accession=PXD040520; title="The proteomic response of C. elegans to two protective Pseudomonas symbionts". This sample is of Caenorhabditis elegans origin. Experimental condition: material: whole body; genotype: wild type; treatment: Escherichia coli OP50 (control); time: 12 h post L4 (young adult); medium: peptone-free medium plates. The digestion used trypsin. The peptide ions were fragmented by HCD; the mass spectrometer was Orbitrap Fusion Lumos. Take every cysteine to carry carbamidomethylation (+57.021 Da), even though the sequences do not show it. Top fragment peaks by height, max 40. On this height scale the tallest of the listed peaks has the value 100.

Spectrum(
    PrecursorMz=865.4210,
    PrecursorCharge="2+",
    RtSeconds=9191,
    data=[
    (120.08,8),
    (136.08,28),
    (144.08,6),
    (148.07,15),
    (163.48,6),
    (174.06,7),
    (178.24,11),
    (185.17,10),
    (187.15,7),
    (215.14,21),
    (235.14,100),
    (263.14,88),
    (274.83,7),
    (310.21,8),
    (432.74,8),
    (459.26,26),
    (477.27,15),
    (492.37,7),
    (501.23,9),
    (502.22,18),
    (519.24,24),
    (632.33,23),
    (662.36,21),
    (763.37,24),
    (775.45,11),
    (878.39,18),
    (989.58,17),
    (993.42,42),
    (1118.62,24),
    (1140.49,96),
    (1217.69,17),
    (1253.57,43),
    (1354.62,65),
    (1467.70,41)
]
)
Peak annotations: 519.24 y4, 632.33 y5 +L, 763.37 y6 +M, 878.39 y7 +D, 993.42 y8 +D, 1140.49 y9 +F, 1253.57 y10 +L, 1354.62 y11 +T, 1467.70 y12 +L, 263.14 b2 +YV, 477.27 b4 +LT, 501.23 y4-H2O, 502.22 y4-NH3, 459.26 b4-H2O, 235.14 a2, 187.15 internal-LT-CO, 215.14 internal-LT, 120.08 imm(F), 136.08 imm(Y)
Ranked matches:
1. YVLTLFDDMLQEDK | 99%
Modified residues: none; Chemical formula: C78H120N16O26S; Monoisotopic mass: 1728.8280 Da; Precursor mass error: -0.3 ppm; Matched intensity: 80%; Cleavages seen: 9 of 13; From protein: Probable V-type proton ATPase subunit H 2 (vha-15, Q22494); Protein positions: 96-109; Organism: Caenorhabditis elegans